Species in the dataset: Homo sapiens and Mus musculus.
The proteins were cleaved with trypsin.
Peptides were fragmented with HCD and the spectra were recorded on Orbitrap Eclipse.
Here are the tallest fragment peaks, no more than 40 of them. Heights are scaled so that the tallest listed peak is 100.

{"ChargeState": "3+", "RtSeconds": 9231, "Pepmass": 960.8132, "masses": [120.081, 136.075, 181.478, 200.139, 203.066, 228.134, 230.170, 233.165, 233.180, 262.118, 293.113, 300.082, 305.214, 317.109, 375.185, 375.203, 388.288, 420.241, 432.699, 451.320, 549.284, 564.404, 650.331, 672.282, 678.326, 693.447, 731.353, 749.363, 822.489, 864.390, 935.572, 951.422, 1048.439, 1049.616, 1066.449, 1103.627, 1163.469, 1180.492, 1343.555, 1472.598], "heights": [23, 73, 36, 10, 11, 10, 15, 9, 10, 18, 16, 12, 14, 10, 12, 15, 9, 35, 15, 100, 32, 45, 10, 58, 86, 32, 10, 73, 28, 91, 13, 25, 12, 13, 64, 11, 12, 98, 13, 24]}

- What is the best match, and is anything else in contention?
  (+304.21)-DEEADSDNYEVLFNLEELK(+304.21)
How sure: 99%
Competing matches: none

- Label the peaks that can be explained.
  451.320 y1 | 1180.492 b8 | 864.390 b5 | 678.326 b3 | 136.075 imm Y | 749.363 b4 | 1066.449 b7 | 564.404 y2 | 420.241 b1 | 693.447 y3 | 549.284 b2 | 822.489 y4 | 951.422 b6 | 1472.598 b10 | 120.081 imm F | 262.118 internal FN | 293.113 internal YE | 375.203 internal LFN | 305.214 intact tag | 935.572 y5 | 1343.555 b9 | 1049.616 y6 | 1048.439 b7-18 | 1163.469 b8-17 | 203.066 internal DS | 200.139 internal NL-28 | 228.134 internal NL | 731.353 b4-18 | 650.331 a3 | 317.109 internal SDN

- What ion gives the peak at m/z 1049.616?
  m/z 1049.616: y6, the last 6 residues (NLEELK), charge 1+.

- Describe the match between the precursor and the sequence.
  Taking 960.8143 as the calculated m/z, the error equals -1.1 ppm.